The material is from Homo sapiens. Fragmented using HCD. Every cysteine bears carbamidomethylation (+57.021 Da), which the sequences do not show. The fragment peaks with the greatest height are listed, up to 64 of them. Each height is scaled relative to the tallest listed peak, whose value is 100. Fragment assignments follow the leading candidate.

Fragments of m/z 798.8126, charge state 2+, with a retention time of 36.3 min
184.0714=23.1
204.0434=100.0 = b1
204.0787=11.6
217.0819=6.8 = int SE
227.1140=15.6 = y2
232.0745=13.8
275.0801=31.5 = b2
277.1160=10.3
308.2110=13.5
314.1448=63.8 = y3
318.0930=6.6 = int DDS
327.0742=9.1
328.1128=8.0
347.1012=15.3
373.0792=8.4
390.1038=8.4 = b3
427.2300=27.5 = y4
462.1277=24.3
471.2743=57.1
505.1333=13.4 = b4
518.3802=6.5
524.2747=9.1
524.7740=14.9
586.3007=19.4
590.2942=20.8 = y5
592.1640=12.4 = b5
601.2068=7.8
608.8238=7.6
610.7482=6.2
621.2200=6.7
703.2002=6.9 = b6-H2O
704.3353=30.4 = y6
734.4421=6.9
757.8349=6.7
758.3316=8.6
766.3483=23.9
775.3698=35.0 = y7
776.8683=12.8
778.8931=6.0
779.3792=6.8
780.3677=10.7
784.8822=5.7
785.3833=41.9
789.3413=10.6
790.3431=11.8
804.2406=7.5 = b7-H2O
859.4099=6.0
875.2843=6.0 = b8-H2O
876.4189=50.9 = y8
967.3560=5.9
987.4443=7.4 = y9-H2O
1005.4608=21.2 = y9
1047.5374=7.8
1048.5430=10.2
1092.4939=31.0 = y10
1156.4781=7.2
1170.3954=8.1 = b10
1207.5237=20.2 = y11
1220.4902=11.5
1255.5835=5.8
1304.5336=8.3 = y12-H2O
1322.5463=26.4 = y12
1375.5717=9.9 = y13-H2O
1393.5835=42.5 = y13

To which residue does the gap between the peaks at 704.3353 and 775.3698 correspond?
A difference of 71.0345 is observed; it matches alanine (A), residue mass 71.0371.

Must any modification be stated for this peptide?
Affirmative: carbamylation on the N-terminus.

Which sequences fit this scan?
[Carbamyl]-CADDSETANYISAH, 99%

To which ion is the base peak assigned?
The ion b1 accounts for m/z 204.0434: the first residue (C), charge 1+.

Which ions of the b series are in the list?
b1, b2, b3, b4, b5 and b10.

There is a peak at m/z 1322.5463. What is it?
The signal at m/z 1322.5463 corresponds to y12, namely the last 12 residues (DDSETANYISAH), charge 1+.

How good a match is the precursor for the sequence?
Computed m/z 798.8152, giving -3.2 ppm error.